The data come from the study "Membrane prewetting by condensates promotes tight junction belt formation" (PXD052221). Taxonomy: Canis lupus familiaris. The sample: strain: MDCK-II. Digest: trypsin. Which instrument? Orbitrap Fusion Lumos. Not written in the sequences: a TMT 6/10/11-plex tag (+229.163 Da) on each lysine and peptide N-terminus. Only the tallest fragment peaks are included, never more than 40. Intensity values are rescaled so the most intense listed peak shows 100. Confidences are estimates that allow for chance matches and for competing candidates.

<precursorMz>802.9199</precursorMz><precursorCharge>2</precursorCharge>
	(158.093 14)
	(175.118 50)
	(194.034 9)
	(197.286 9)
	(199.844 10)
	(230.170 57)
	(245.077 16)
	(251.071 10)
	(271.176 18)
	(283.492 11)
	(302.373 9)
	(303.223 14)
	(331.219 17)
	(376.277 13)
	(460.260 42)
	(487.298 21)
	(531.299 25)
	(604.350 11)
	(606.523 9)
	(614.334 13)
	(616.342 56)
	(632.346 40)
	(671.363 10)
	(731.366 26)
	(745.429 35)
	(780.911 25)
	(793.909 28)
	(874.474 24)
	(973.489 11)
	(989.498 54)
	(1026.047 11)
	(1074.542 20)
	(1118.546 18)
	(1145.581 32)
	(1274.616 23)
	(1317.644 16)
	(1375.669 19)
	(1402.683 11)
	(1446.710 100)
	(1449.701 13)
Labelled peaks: [(175.118, "y1"), (487.298, "y4"), (616.342, "y5"), (731.366, "y6"), (973.489, "y8"), (1074.542, "y9"), (1145.581, "y10"), (1274.616, "y11"), (331.219, "b1"), (460.260, "b2"), (531.299, "b3"), (632.346, "b4"), (745.429, "b5"), (874.474, "b6"), (989.498, "b7"), (1118.546, "b8"), (1317.644, "b10"), (158.093, "y1-NH3"), (271.176, "y2-NH3"), (614.334, "b4-H2O"), (303.223, "a1"), (604.350, "a4"), (793.909, "parent-H2O++"), (245.077, "internal ED"), (230.170, "cleaved tag")]
ID: TEATLEDEQALR
Assignment confidence: confident, 99%
Other contenders: nothing close
Modified residues: only the fixed ones | Elemental formula: C64[13C]4H114N17[15N]O26 | Error: -0.2 ppm | Explained intensity: 72% | Bonds covered: 10 of 11 | Protein's organism: Canis lupus | Precursor neutral mass: 1603.825 Da | Order not fixed by the main ion series: Q9-A10